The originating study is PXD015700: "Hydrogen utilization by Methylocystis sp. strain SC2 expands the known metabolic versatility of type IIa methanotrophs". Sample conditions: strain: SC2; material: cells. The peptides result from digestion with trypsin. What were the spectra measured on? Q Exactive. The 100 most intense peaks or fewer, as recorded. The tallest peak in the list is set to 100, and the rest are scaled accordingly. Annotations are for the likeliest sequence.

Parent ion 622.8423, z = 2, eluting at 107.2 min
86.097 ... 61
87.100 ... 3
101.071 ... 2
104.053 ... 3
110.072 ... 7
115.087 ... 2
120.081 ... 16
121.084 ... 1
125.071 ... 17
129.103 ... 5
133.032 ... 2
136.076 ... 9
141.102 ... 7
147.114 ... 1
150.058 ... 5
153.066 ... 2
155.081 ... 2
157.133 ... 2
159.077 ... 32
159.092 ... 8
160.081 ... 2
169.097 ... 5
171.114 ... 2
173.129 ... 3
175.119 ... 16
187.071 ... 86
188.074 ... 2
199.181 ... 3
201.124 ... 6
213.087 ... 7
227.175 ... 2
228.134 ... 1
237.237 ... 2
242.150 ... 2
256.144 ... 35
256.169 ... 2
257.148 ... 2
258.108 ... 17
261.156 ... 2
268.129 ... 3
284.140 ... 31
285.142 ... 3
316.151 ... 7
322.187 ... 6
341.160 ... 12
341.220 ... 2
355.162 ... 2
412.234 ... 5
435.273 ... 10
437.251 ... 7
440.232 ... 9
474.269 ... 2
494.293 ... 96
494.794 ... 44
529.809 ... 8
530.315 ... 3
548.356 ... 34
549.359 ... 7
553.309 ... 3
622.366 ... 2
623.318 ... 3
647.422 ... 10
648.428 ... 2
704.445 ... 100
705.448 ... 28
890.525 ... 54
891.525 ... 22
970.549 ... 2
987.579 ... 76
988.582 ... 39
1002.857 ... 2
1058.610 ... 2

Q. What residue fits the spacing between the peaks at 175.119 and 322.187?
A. Here the gap is 147.068, a match for phenylalanine (F) with its residue mass of 147.068.

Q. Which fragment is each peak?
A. 175.119 [y1], 322.187 [y2], 435.273 [y3], 548.356 [y4], 647.422 [y5], 704.445 [y6], 890.525 [y7], 987.579 [y8], 494.293 [y8(2+)], 1058.610 [y9], 529.809 [y9(2+)], 187.071 [b2], 258.108 [b3], 355.162 [b4], 437.251 [y7-NH3(2+)], 970.549 [y8-NH3], 159.077 [a2], 141.102 [int. AP-CO], 169.097 [int. AP], 199.181 [int. IL-CO], 227.175 [int. IL], 256.144 [int. PW-CO], 284.140 [int. PW], 341.160 [int. PWG], 440.232 [int. PWGV], 553.309 [int. PWGVI], 86.097 [Imm-L/I], 120.081 [Imm-F], 159.092 [Imm-W], 87.100 [Imm-L/I 13C], 121.084 [Imm-F 13C], 160.081 [a2 13C], 188.074 [b2 13C], 257.148 [int. PW-CO 13C], 285.142 [int. PW 13C], 494.794 [y8(2+) 13C], 530.315 [y9(2+) 13C], 549.359 [y4 13C], 648.428 [y5 13C], 705.448 [y6 13C], 891.525 [y7 13C], 988.582 [y8 13C]

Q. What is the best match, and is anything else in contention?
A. DAAPWGVILFR 0.99

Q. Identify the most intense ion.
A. m/z 704.445 corresponds to y6, i.e. the last 6 residues (GVILFR), charge 1+.